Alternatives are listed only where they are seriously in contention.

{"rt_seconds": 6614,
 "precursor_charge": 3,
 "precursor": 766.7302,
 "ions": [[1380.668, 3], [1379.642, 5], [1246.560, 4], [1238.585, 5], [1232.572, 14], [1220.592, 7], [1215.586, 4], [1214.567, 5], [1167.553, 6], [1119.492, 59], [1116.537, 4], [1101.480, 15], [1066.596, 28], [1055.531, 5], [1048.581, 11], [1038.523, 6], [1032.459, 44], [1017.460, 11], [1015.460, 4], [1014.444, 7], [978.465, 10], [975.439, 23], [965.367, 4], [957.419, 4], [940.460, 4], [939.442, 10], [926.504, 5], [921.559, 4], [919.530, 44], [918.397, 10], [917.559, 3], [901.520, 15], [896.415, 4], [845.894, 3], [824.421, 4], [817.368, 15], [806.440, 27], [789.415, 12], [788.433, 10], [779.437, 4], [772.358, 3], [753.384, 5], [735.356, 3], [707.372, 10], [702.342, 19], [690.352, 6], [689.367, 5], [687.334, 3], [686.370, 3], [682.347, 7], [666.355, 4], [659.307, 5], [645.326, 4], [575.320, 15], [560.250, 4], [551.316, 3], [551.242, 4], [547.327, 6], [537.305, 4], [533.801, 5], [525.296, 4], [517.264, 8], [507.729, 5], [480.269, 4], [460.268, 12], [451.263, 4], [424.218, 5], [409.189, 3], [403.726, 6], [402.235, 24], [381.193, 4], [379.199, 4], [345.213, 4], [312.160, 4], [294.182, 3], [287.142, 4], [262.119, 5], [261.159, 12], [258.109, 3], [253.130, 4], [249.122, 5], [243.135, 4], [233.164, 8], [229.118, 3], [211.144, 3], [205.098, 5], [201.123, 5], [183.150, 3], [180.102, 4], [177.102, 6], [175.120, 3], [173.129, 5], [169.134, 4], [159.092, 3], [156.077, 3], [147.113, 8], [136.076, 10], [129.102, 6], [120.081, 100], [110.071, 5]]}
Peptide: QPLGPVDVLFLSGGTDGQDGPTK
Assignment confidence: 0.99
Formula: C101H160N26O35; Error: +6.4 ppm; Bond coverage: 14 of 22; Organism: Rattus norvegicus; Neutral mass: 2297.169 Da; Residues the ladder does not order: Q1-D7, G14-T15, P21-T22
Ion assignments: 147.113 y1 +K, 345.213 y3 +PT, 402.235 y4 +G, 517.264 y5 +D, 645.326 y6 +Q, 702.342 y7 +G, 817.368 y8 +D, 409.189 y8^2, 975.439 y10 +GT, 1032.459 y11 +G, 1119.492 y12 +S, 560.250 y12^2, 1232.572 y13 +L, 1379.642 y14 +F, 707.372 b7, 806.440 b8 +V, 919.530 b9 +L, 1066.596 b10 +F, 129.102 y1-18, 957.419 y10-18, 1014.444 y11-18, 507.729 y11-18^2, 1101.480 y12-18, 551.242 y12-18^2, 1214.567 y13-18, 379.199 b4-17, 575.320 b6-17, 689.367 b7-18, 690.352 b7-17, 788.433 b8-18, 789.415 b8-17, 901.520 b9-18, 1048.581 b10-18, 173.129 int(LS-28), 183.150 int(PL-28), 201.123 int(LS), 211.144 int(PL), 233.164 int(LF-28), 261.159 int(LF), 120.081 immonium F

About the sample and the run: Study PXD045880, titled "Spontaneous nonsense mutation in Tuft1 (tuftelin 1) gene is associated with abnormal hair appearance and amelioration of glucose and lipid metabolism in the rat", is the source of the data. Organism of origin: Rattus norvegicus. Recorded for this sample: strain: BXH6 recombinant inbred; material: liver; genotype: wild type. The digesting enzyme was trypsin. For these measurements the instrument was Orbitrap Exploris 480 and fragmentation was done by HCD.